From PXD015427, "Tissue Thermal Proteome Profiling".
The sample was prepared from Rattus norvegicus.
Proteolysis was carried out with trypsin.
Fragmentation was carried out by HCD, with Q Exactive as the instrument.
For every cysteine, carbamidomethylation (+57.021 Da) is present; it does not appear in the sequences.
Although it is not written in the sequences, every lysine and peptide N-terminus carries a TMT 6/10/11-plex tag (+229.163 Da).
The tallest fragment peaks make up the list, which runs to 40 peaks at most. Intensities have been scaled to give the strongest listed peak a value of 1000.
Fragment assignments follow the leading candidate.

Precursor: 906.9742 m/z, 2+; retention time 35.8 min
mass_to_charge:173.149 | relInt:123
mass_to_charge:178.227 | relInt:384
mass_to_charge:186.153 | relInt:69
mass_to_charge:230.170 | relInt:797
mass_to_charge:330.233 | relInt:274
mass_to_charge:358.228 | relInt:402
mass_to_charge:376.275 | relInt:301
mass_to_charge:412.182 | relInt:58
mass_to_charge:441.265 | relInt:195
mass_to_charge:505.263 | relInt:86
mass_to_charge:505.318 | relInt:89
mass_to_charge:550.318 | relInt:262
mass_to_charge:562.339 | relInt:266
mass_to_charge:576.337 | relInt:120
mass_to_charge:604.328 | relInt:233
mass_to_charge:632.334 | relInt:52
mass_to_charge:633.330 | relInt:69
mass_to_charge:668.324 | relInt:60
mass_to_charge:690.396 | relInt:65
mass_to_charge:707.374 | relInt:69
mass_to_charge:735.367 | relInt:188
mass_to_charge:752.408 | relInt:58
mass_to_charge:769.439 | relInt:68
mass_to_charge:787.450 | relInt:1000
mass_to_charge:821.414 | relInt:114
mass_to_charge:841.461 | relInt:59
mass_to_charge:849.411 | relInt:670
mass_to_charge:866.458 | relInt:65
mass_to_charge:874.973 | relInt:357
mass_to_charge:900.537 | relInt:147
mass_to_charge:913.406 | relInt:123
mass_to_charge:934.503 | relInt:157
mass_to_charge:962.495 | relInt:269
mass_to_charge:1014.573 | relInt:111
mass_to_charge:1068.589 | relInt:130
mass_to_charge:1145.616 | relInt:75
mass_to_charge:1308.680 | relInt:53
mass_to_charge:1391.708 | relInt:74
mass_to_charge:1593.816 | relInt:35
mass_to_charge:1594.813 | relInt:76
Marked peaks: 230.17 cleaved tag; 330.23 a1; 358.23 b1; 376.28 y1; 412.18 internal-PQGE; 441.27 b2-64; 505.26 b2; 505.32 y2; 562.34 y3; 604.33 b3-64; 668.32 b3; 690.40 y4; 735.37 b4-64; 769.44 y5-18; 787.45 y5; 849.41 b5-64; 874.97 parent-64^2+; 900.54 y6; 913.41 b5; 962.50 b6-64; 1014.57 y7; 1145.62 y8; 1308.68 y9; 1391.71 y10-64
Possible identities:
1. QM[Oxidation]YMNLPQGEK	0.99
Modified residues: oxidation on M2 | Precursor mass error: +1.3 ppm | Explained intensity: 76% | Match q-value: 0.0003